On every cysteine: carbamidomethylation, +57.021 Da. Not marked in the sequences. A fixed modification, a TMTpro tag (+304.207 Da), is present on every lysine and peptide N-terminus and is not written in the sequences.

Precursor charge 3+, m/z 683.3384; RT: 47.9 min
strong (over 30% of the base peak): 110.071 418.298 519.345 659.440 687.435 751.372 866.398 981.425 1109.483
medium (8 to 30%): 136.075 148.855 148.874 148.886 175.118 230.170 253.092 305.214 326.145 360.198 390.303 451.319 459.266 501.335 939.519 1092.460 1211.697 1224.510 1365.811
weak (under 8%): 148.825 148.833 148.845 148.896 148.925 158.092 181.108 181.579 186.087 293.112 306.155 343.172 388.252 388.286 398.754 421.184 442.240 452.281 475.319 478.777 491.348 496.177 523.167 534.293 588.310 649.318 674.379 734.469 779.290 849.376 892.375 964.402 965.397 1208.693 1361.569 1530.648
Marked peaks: immonium H = 110.071; immonium Y = 136.075; y1-NH3 = 158.092; y1 = 175.118; internal-GQ = 186.087; internal-HD = 253.092; internal-YE = 293.112; tag ion = 305.214; internal-PAH = 306.155; y3-NH3 = 343.172; y3 = 360.198; a1 = 390.303; b1 = 418.298; internal-PAHD = 421.184; y4-NH3 = 442.240; y4 = 459.266; a2 = 491.348; internal-HDQN(deam) = 496.177; b2-H2O = 501.335; b2 = 519.345; internal-N(deam)DYE = 523.167; b7^2 = 534.293; y5 = 588.310; b9^2 = 649.318; a4 = 659.440; b4 = 687.435; y6 = 751.372; y7-NH3 = 849.376; y7 = 866.398; b6 = 939.519; y8-NH3 = 964.402; y8-NH3 M+1 = 965.397; y8 = 981.425; y9-NH3 = 1092.460; y9 = 1109.483; y10 = 1224.510; y11 = 1361.569
ID: ITPAHDQN(deam)DYEVGQR
Confidence in the match: almost certain
Modifications: deamidation on N8
Molecular formula: C81[13C]7H135N23[15N]2O31
Theoretical neutral mass: 2046.9931 Da
Precursor mass error: +0.1 ppm
Explained intensity: 79%
From protein: Valine--tRNA ligase (Vars1, Q9Z1Q9)
Organism: Mus musculus

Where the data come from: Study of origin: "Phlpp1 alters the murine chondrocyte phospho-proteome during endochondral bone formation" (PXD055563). The sample was sourced from Mus musculus. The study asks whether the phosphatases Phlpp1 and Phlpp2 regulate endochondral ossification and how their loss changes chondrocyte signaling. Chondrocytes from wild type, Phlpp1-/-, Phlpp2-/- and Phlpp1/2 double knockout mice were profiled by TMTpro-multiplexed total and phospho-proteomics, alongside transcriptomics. Sample details: material: chondrocytes; extract: total protein (unenriched); fraction: 03. Enzyme: trypsin. Analysis was carried out on Orbitrap Fusion Lumos.